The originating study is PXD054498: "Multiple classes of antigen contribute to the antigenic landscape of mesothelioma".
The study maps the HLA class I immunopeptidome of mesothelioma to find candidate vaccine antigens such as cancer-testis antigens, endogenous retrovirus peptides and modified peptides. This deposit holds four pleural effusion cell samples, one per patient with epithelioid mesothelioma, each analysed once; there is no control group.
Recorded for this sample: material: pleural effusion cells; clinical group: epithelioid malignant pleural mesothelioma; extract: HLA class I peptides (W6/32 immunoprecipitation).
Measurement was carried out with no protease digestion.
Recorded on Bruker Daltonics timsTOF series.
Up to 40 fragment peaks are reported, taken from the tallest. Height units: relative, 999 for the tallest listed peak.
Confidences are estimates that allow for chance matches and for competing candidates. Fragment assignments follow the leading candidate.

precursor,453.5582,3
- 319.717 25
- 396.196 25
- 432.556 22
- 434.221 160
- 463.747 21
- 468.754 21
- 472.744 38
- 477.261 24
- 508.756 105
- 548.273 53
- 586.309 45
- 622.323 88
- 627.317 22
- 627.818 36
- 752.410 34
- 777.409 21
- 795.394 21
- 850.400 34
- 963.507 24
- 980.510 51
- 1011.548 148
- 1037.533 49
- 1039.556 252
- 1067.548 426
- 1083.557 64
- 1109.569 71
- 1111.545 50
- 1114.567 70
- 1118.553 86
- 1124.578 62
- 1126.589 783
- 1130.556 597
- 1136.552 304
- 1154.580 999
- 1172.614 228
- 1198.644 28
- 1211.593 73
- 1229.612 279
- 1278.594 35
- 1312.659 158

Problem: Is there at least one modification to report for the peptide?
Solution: Nope.

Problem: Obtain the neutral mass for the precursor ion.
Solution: Taking the proton mass 1.00728 off the m/z and then multiplying by 3 gives 1357.653 Da.

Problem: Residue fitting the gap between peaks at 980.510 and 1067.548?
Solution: gap=87.038; residue=serine (S); residue mass=87.032

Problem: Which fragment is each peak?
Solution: 508.756 [y8 2+]; 1130.556 [y9]; 622.323 [y10 2+]; 752.410 [b6]; 434.221 [b7 2+]; 980.510 [b8]; 1067.548 [b9]; 1154.580 [b10]; 850.400 [b7-NH3]; 1039.556 [a9]; 1126.589 [a10]

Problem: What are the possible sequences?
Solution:
#1 DLNPRRDISSW, 0.99

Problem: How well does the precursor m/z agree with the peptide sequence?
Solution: The error is -15.5 ppm relative to the theoretical m/z of 453.5652.

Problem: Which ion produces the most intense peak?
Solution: m/z 1154.580: b10, the first 10 residues (DLNPRRDISS), charge 1+.